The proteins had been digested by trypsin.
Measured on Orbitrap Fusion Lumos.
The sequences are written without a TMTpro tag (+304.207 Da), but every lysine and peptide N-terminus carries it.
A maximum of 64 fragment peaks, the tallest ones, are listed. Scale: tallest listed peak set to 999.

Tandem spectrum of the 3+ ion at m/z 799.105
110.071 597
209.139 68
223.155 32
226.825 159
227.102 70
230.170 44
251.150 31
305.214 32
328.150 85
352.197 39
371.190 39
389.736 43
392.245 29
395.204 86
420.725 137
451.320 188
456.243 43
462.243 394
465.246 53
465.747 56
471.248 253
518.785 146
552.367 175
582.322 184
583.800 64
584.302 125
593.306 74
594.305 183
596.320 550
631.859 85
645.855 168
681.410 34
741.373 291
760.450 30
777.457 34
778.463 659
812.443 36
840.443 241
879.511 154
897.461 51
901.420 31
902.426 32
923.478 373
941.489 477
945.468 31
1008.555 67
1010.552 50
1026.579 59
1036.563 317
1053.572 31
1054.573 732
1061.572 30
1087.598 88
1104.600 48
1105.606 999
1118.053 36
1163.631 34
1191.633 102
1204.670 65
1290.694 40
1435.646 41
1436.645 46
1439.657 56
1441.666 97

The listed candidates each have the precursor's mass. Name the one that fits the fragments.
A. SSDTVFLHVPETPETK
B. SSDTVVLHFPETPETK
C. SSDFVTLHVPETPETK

SSDFVTLHVPETPETK, labeled C.

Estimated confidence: 0.99
Ion assignments: 110.07 imm. H, 223.16 internal LH-CO, 227.10 internal PE, 251.15 internal LH, 305.21 whole tag, 328.15 internal PET, 352.20 internal TLH, 389.74 y4^2, 392.25 b1, 451.32 y1, 552.37 y2, 594.31 b3, 596.32 b8^2, 645.86 b9^2, 681.41 y3, 741.37 b4, 760.45 y4-H2O, 778.46 y4, 812.44 a5, 840.44 b5, 879.51 y5, 923.48 b6-H2O, 941.49 b6, 1008.56 y6, 1026.58 a7, 1036.56 b7-H2O, 1054.57 b7, 1087.60 y7-H2O, 1105.61 y7, 1163.63 a8, 1191.63 b8, 1204.67 y8, 1290.69 b9